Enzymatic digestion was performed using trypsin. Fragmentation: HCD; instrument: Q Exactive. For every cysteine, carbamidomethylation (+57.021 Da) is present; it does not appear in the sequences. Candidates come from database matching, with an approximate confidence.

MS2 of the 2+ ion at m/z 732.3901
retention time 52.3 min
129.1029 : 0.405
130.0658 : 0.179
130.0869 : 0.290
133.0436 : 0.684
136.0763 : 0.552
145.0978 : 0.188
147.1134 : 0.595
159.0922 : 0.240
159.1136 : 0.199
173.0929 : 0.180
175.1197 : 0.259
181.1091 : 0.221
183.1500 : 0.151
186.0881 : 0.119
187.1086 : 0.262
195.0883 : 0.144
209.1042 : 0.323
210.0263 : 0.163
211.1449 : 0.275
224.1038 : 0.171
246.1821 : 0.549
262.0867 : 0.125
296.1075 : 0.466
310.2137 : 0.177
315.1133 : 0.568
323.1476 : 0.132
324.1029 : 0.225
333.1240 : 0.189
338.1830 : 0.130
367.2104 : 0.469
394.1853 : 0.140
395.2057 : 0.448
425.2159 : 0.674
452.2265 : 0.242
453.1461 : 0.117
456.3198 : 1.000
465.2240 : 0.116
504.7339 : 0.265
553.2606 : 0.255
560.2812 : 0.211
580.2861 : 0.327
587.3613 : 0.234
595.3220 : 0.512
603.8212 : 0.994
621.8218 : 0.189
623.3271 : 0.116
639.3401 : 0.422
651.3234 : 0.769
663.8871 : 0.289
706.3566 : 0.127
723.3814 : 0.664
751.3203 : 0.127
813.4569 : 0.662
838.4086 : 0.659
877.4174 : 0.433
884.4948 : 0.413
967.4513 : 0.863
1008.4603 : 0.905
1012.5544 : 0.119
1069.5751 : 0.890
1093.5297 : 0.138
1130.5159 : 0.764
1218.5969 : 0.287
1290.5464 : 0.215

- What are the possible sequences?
  SVAHGQAPEMPLVK
ID confidence: secure

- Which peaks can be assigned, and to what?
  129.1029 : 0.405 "y1-18"
130.0658 : 0.179 "unknown"
130.0869 : 0.290 "y1-17"
133.0436 : 0.684 "unknown"
136.0763 : 0.552 "unknown"
145.0978 : 0.188 "unknown"
147.1134 : 0.595 "y1"
159.0922 : 0.240 "unknown"
159.1136 : 0.199 "a2"
173.0929 : 0.180 "unknown"
175.1197 : 0.259 "unknown"
181.1091 : 0.221 "int(AH-28)"
183.1500 : 0.151 "int(PL-28)"
186.0881 : 0.119 "int(GQ)"
187.1086 : 0.262 "b2"
195.0883 : 0.144 "int(HG)"
209.1042 : 0.323 "int(AH)"
210.0263 : 0.163 "unknown"
211.1449 : 0.275 "int(PL)"
224.1038 : 0.171 "unknown"
246.1821 : 0.549 "y2"
262.0867 : 0.125 "unknown"
296.1075 : 0.466 "unknown"
310.2137 : 0.177 "int(PLV)"
315.1133 : 0.568 "unknown"
323.1476 : 0.132 "int(HGQ)"
324.1029 : 0.225 "unknown"
333.1240 : 0.189 "unknown"
338.1830 : 0.130 "unknown"
367.2104 : 0.469 "a4"
394.1853 : 0.140 "int(AHGQ)"
395.2057 : 0.448 "b4"
425.2159 : 0.674 "unknown"
452.2265 : 0.242 "b5"
453.1461 : 0.117 "unknown"
456.3198 : 1.000 "y4"
465.2240 : 0.116 "unknown"
504.7339 : 0.265 "b10^2+"
553.2606 : 0.255 "b11^2+"
560.2812 : 0.211 "unknown"
580.2861 : 0.327 "b6"
587.3613 : 0.234 "y5"
595.3220 : 0.512 "unknown"
603.8212 : 0.994 "y11^2+"
621.8218 : 0.189 "unknown"
623.3271 : 0.116 "a7"
639.3401 : 0.422 "y12^2+"
651.3234 : 0.769 "b7"
663.8871 : 0.289 "unknown"
706.3566 : 0.127 "unknown"
723.3814 : 0.664 "precursor-18^2+"
751.3203 : 0.127 "unknown"
813.4569 : 0.662 "y7"
838.4086 : 0.659 "unknown"
877.4174 : 0.433 "b9"
884.4948 : 0.413 "y8"
967.4513 : 0.863 "unknown"
1008.4603 : 0.905 "b10"
1012.5544 : 0.119 "y9"
1069.5751 : 0.890 "y10"
1093.5297 : 0.138 "unknown"
1130.5159 : 0.764 "unknown"
1218.5969 : 0.287 "b12"
1290.5464 : 0.215 "unknown"

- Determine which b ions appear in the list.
  b2, b4, b5, b6, b7, b9, b10, b11 and b12.

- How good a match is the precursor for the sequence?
  Computed m/z 732.3874, giving +3.7 ppm error.

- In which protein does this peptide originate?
  Lysine-rich nucleolar protein 1 (KNOP1, Q1ED39), residues 52 to 65.